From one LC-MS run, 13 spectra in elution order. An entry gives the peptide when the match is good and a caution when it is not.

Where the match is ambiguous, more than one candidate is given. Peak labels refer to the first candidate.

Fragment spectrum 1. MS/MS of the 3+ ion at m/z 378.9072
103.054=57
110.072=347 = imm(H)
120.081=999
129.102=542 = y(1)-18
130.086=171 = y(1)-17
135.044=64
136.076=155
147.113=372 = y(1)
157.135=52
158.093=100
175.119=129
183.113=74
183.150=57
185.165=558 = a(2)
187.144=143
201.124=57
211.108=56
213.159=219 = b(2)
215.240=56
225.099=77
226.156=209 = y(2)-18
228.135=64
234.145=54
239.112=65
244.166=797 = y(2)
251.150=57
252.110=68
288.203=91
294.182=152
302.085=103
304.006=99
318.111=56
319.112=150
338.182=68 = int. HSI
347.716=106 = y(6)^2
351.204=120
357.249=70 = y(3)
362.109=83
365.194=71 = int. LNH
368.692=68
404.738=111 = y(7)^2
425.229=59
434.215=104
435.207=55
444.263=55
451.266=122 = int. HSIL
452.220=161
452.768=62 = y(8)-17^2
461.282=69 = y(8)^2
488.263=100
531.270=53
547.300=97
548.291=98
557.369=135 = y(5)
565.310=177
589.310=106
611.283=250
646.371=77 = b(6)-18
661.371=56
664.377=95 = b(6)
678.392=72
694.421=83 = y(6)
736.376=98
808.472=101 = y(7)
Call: IVLNHSILPK picked at isotope +1
Probability correct: 90%
Alternative assignments: none found
Matched intensity: 48%
Likely also present: NATLFTHFGK (3+), giving y(3) = 351.204; y(4) = 488.263; y(5) = 589.310; y(6) = 736.376

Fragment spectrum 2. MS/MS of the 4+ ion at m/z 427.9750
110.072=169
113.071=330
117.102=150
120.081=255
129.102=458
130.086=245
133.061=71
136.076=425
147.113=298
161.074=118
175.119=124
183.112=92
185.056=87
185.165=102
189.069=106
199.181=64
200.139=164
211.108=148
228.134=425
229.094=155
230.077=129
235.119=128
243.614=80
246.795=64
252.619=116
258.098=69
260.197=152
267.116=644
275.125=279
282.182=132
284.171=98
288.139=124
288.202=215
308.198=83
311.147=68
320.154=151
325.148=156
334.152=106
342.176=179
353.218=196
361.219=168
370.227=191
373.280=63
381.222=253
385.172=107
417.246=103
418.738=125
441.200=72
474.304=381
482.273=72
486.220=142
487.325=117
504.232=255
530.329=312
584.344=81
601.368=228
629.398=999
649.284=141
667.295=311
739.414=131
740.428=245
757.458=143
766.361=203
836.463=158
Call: no confident match

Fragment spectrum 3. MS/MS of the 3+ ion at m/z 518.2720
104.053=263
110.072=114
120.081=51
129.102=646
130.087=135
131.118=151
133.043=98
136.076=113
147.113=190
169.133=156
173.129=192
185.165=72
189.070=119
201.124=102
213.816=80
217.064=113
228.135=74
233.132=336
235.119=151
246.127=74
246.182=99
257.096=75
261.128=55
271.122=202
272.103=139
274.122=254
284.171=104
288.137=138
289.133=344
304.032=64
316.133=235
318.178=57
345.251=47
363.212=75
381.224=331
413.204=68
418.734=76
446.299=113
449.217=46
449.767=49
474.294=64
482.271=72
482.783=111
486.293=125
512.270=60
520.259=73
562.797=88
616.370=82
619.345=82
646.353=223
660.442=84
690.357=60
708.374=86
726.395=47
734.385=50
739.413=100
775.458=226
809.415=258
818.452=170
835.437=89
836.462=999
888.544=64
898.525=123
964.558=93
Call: no reliable match

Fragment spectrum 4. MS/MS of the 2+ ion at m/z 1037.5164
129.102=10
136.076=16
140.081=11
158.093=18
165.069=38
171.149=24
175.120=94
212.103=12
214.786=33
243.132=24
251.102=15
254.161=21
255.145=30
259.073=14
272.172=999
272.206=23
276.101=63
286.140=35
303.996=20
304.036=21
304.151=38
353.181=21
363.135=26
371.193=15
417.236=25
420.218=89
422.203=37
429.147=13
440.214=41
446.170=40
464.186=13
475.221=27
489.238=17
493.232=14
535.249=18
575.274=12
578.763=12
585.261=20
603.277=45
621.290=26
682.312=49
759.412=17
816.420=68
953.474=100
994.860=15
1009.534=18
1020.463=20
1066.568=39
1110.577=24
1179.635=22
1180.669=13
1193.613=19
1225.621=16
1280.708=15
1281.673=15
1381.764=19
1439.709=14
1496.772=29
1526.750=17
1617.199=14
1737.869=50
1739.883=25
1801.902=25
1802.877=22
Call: not identified

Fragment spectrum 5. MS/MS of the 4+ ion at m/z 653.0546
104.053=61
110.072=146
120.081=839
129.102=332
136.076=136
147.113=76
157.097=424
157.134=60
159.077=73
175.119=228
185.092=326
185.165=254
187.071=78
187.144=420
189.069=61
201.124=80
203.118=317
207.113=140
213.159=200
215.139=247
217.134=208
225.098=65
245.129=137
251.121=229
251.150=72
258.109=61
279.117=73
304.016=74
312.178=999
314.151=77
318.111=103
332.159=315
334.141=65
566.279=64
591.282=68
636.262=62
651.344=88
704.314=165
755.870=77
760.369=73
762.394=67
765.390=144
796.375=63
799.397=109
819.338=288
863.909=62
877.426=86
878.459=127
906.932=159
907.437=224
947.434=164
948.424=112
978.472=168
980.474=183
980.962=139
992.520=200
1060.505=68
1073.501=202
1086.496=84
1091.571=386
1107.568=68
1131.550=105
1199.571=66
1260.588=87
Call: unassigned

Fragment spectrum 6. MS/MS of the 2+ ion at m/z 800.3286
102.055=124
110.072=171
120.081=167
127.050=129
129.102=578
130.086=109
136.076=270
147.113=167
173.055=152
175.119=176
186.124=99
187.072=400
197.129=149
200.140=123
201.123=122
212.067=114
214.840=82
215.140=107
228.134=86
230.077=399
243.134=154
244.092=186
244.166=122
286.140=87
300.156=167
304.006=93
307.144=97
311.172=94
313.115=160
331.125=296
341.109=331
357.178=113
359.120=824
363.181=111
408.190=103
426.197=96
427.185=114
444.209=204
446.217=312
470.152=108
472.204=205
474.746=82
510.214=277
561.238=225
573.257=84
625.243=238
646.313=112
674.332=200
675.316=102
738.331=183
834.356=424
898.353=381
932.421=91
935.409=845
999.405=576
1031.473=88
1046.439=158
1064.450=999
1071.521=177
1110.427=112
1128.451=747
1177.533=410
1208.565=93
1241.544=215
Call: none found

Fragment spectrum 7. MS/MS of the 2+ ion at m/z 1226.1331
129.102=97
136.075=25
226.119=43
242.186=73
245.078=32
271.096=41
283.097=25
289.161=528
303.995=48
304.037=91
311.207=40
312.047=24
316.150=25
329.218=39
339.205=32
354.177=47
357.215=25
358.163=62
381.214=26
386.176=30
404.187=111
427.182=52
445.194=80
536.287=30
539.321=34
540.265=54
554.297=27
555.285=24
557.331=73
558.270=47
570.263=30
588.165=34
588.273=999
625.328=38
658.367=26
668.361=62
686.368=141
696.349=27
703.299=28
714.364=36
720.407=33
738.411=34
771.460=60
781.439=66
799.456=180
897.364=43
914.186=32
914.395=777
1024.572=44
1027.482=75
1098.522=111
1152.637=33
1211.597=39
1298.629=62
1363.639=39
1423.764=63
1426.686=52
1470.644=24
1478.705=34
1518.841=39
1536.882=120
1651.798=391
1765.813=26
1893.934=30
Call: unidentified

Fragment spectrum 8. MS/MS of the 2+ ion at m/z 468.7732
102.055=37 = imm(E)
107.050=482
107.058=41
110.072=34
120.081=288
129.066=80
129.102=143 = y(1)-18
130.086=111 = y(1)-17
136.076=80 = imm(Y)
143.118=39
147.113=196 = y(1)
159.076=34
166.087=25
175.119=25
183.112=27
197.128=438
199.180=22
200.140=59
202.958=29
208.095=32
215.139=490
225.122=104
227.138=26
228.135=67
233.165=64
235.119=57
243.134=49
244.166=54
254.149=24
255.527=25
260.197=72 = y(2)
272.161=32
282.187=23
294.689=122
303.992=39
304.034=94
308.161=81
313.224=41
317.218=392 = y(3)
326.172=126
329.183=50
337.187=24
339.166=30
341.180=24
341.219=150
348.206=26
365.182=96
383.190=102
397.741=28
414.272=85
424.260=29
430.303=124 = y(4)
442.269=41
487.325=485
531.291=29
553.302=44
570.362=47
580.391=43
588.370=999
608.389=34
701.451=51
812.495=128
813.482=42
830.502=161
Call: TYEILGLK
Probability correct: 70%
Alternative assignments: none found

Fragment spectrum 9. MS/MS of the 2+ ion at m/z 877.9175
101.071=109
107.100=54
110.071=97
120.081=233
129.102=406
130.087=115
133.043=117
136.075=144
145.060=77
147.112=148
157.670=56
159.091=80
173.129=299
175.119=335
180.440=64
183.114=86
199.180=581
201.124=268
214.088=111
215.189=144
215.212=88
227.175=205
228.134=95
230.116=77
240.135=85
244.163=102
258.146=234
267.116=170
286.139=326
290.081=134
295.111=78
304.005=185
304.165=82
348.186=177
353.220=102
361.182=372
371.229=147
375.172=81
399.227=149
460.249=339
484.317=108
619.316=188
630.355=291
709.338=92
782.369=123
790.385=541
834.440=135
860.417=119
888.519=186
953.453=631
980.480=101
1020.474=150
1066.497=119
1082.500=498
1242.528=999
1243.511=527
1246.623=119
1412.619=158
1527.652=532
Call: none found

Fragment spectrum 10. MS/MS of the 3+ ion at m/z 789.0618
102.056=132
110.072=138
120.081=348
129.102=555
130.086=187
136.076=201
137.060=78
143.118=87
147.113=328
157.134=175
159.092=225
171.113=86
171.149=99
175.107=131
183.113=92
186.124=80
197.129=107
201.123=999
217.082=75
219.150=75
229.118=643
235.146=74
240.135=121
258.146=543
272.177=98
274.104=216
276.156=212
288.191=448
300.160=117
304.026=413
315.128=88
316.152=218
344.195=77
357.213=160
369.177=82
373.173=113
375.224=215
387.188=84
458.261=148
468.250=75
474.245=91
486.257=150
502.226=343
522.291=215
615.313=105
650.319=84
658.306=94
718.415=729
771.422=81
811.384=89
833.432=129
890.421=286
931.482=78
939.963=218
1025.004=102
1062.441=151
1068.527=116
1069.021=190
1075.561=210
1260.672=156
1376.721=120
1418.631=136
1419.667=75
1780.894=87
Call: no reliable match

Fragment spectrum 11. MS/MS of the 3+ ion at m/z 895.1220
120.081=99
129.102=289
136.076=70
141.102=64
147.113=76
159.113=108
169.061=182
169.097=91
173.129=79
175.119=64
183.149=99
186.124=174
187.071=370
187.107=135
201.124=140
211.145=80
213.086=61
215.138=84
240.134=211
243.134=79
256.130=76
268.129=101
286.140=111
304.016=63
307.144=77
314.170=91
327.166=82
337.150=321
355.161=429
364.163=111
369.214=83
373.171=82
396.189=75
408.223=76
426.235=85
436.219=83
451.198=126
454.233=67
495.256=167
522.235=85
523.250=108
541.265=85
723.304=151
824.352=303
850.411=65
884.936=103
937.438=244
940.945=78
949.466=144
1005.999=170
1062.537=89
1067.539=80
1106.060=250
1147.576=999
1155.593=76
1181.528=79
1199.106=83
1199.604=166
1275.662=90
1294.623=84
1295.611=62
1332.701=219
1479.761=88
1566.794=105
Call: no peptide assigned

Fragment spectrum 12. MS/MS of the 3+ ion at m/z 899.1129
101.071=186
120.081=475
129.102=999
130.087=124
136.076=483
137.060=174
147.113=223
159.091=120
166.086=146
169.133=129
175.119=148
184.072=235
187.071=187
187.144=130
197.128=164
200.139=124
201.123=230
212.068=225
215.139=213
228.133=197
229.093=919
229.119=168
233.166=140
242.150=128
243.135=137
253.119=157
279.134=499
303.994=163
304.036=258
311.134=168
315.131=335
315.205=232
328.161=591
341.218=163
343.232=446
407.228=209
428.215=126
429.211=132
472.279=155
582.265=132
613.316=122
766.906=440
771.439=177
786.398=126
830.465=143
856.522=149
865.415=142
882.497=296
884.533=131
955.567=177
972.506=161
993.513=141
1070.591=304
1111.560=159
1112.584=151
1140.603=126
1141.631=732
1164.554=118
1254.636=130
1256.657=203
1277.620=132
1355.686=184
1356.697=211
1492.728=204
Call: unidentified

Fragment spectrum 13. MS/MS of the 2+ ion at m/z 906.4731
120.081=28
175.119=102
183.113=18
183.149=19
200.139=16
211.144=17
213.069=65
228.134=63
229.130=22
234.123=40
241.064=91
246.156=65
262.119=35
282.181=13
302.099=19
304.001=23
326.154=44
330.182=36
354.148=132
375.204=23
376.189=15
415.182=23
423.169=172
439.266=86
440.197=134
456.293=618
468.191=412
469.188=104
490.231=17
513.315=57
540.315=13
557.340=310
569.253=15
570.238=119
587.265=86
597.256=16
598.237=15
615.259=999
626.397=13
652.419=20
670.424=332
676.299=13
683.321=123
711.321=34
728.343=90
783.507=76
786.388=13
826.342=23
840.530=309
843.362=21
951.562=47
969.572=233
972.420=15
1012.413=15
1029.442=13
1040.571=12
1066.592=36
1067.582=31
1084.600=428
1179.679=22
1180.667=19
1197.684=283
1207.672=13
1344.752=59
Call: unknown

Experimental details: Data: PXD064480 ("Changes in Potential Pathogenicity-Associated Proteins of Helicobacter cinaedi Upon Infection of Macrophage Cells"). Sample species: Helicobacter cinaedi CCUG 18818 = ATCC BAA-847. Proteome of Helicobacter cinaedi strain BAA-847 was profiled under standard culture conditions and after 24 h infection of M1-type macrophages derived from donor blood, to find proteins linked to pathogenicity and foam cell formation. Digested with trypsin. The mass spectrometer was Q Exactive HF.